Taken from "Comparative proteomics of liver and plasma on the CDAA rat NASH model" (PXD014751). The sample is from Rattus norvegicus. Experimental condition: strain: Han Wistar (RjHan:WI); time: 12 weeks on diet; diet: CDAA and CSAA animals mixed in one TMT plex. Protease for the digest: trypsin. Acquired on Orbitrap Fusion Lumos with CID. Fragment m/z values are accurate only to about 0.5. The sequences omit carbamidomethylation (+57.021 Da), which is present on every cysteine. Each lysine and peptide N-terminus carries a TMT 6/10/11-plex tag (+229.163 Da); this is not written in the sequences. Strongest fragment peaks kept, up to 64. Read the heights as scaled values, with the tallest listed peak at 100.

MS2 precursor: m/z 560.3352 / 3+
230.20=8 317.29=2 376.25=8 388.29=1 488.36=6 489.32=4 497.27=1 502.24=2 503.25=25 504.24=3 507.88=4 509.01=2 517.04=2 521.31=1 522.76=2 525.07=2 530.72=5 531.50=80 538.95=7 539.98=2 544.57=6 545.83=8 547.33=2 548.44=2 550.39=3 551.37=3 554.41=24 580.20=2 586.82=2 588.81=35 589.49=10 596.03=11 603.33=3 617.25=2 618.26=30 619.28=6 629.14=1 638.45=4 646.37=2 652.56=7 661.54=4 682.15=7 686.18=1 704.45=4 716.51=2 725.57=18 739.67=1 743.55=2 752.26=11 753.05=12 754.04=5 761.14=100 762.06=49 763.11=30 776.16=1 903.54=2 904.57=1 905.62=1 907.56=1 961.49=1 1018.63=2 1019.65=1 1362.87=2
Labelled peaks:
  376.25 y1+ +K
  603.33 y3+ +NI
  704.45 y4+ +T
  531.50 y5++ +K
  588.81 y6++ +D
  646.37 y7++ +D
  1362.87 y8+ +A
  682.15 y8++
  317.29 b1+ +S
  503.25 b3+ +AD
  618.26 b4+ +D
  488.36 b5++ +K
  538.95 b6++ +T
  596.03 b7++ +N
  652.56 b8++ +I
  554.41 parent-H2O+++
  504.24 b3+ M+1
  619.28 b4+ M+1
Possible peptides:
1. SADDKTNIK [99%]
PTMs: only the fixed ones
Theoretical neutral mass: 1677.9870 Da
Precursor mass error: -1.9 ppm
Intensity explained: 44%
Observed mass: 1677.984 Da
Cleavage: one end was not made by the enzyme
Order taken from the database: none